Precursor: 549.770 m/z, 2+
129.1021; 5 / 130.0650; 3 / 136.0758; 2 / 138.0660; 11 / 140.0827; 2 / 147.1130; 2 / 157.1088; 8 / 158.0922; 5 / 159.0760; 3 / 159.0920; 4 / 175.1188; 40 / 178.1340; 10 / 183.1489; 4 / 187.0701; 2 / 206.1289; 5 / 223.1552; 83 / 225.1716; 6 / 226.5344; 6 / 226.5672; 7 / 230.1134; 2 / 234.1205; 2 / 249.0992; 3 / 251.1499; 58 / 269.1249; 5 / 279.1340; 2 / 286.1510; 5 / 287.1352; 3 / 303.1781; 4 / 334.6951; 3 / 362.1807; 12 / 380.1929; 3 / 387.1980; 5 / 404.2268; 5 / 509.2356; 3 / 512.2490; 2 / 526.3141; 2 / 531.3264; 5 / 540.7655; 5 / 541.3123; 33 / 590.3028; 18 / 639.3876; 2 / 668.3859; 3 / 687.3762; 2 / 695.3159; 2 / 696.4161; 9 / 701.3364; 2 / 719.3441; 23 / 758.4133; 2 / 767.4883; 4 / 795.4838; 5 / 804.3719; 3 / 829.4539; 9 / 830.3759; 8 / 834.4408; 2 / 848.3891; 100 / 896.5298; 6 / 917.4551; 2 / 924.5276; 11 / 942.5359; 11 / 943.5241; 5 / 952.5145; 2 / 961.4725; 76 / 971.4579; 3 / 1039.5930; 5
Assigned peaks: 175.1188 is y1, 303.1781 is y2, 404.2268 is y3, 590.3028 is y4, 719.3441 is y5, 848.3891 is y6, 961.4725 is y7, 251.1499 is b2, 380.1929 is b3, 509.2356 is b4, 695.3159 is b5, 157.1088 is y1-H2O, 158.0922 is y1-NH3, 286.1510 is y2-NH3, 387.1980 is y3-NH3, 701.3364 is y5-H2O, 830.3759 is y6-H2O, 362.1807 is b3-H2O, 223.1552 is a2, 540.7655 is precursor-H2O 2+, 230.1134 is internal-TQ, 159.0920 is Imm-W
Assignment: HLEEWTQR
Estimated probability: 99%
Mods: none
Elemental formula: C48H71N15O15
Share of listed intensity explained: 69%
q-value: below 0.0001
Source protein: PLP-dependent enzyme possibly involved in cell wall biogenesis (Ferpe_0596, H9UB33)
Protein's organism: Fervidobacterium pennivorans
Order not shown by the fragments: none

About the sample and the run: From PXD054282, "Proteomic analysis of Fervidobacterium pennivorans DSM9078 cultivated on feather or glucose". This one is from Fervidobacterium pennivorans DSM 9078. The sample: strain: DSM 9078; genome: CP003260. Digestion: trypsin. Acquisition instrument: Orbitrap Exploris 480.